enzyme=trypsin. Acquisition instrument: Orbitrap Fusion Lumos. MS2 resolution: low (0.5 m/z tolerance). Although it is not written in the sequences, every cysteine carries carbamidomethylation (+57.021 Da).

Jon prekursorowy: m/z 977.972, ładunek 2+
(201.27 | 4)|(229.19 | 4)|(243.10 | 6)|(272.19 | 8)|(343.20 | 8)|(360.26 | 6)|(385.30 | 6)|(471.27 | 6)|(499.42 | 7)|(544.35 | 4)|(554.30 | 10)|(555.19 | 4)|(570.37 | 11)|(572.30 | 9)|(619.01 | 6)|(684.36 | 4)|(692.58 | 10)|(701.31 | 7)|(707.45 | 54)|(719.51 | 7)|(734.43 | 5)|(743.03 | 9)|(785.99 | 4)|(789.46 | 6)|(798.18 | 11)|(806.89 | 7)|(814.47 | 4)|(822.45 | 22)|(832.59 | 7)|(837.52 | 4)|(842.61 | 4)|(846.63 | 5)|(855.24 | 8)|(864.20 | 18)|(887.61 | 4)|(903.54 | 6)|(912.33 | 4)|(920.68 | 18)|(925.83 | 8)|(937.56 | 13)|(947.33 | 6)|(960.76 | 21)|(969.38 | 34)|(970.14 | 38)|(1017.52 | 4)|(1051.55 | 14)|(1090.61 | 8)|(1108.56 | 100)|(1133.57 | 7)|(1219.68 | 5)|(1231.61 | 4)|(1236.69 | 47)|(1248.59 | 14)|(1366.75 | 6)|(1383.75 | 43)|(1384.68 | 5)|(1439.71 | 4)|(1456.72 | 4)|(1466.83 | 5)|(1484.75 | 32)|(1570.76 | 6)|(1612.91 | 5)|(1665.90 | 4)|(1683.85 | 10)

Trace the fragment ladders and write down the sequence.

The precursor appears at m/z 977.972 with charge 2+; its neutral mass is 1953.929 Da.

Stepping through the y ions from the C-terminus, beginning from water plus a proton (19.018):
y2 272.19: +253.17 = maybe P + R; order not shown
y3 385.30: +113.11 = L/I
y4 499.42: +114.12 = N
y5 570.37: +70.95 = A
y6 707.45: +137.08 = H
y7 822.45: +115.00 = D
y8 937.56: +115.11 = D
y9 1051.55: +113.99 = N
y10 1108.56: +57.01 = G
y11 1236.69: +128.13 = K/Q
y12 1383.75: +147.06 = F
y13 1484.75: +101.00 = T
y14 1612.91: +128.16 = K/Q
Final y -> MH+: 342.03 = maybe R + W; order not shown

b series, read from the N-terminus, starting from a proton (1.007):
b2 229.19: +228.18 = maybe D + L/I, or E + V, or M + P, or N + N; order not shown
b3 343.20: +114.01 = N
b4 471.27: +128.07 = K/Q
b5 572.30: +101.03 = T
b6 719.51: +147.21 = F
b? 1133.57: +414.06 = a gap, left open
b? 1248.59: +115.02 = D
b? 1456.72: +208.13 = maybe A + H; order not shown
b? 1570.76: +114.04 = N
b? 1683.85: +113.09 = L/I
Step from the final b ion to the whole peptide (MH+ - H2O): 253.08 = maybe P + R; order not shown

Result: <228.18>N(K/Q)TF(K/Q)GNDDHANL<253.17>, incomplete where a mass is shown. Mass does not tell L from I, so L stands for either.

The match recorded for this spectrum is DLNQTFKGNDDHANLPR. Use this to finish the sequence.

DL weighs 228.111, for the gap of 228.18.
PR weighs 253.154, for the gap of 253.17.
Peptide mass: 1953.929 Da (calculated).

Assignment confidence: 99%
Ion assignments:
201.27	a2
229.19	b2
272.19	y2
343.20	b3
385.30	y3
471.27	b4
499.42	y4
544.35	a5
554.30	b5-H2O
570.37	y5
572.30	b5
619.01	y11^2+
692.58	y12^2+
701.31	b6-H2O
707.45	y6
719.51	b6
743.03	y13^2+
785.99	b14^2+
798.18	y14-H2O^2+
806.89	y14^2+
822.45	y7
855.24	y15-H2O^2+
864.20	y15^2+
887.61	b8-NH3
920.68	y16^2+
937.56	y8
969.38	precursor-H2O^2+
1051.55	y9
1090.61	y10-H2O
1108.56	y10
1133.57	b10
1219.68	y11-NH3
1231.61	b11-NH3
1236.69	y11
1248.59	b11
1366.75	y12-NH3
1383.75	y12
1384.68	y12 isotope
1439.71	b13-NH3
1456.72	b13
1466.83	y13-H2O
1484.75	y13
1570.76	b14
1612.91	y14
1665.90	b15-H2O
1683.85	b15